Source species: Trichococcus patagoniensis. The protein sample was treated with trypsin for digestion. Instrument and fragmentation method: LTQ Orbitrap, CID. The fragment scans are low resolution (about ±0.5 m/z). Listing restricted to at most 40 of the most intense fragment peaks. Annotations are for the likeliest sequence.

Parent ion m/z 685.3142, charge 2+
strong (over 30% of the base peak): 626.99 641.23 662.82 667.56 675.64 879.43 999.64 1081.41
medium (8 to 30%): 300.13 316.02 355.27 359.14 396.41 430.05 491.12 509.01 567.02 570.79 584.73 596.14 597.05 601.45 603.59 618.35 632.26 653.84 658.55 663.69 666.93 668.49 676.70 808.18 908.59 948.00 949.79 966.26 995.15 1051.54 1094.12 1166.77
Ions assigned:
y5	491.12
y10	999.64
b2	300.13
b7	808.18
b8	879.43
b9	966.26
b10	1081.41
b12(2+)	626.99
Putative peptide: WLAHDGQASDGNV, confident
Modified residues: none
Monoisotopic mass: 1368.6058 Da
Precursor error: +5.8 ppm
Share of listed intensity explained: 26%
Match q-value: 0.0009
From protein: DUF1349 domain-containing protein (C8U37_11290, A0A2T5IJ10)
Location: 191-203
Taxon: Trichococcus patagoniensis
Measured neutral mass: 1368.614 Da